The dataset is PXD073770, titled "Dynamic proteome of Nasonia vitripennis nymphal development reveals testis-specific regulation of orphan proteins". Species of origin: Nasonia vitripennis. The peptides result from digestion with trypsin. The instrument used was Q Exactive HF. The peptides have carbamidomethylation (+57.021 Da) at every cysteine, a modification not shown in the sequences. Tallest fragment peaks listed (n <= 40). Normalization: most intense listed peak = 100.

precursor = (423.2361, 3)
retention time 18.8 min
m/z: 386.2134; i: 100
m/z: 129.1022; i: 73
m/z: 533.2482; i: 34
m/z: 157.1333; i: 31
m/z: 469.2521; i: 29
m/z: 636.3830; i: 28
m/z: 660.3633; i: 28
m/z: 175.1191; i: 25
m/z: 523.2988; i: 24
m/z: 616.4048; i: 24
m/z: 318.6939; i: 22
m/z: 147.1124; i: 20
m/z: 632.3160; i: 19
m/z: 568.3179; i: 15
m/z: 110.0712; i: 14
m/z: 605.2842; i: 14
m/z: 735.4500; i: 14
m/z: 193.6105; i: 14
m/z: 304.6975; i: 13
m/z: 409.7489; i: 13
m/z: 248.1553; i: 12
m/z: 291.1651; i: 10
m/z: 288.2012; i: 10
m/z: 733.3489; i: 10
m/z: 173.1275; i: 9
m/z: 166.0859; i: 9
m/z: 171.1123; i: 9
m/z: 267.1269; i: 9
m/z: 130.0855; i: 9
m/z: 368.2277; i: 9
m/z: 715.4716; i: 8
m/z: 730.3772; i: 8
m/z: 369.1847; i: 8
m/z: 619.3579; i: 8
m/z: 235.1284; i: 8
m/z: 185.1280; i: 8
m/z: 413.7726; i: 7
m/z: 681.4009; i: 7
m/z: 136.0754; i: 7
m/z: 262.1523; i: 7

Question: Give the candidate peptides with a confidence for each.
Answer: KGHSLLVM(+15.99)PNR
ID confidence: high
Not ruled out: none in contention

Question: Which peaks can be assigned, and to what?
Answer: 110.0712 [imm H]; 175.1191 [y1]; 193.6105 [y3++]; 235.1284 [y4-CH4SO++]; 262.1523 [b5++]; 267.1269 [y4++]; 318.6939 [b6++]; 368.2277 [b7++]; 369.1847 [y3-NH3]; 386.2134 [y3]; 469.2521 [y4-CH4SO]; 523.2988 [b5]; 533.2482 [y4]; 568.3179 [y5-CH4SO]; 619.3579 [b6-NH3]; 632.3160 [y5]; 636.3830 [b6]; 681.4009 [y6-CH4SO]; 735.4500 [b7]

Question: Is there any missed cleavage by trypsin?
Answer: 1, after K1.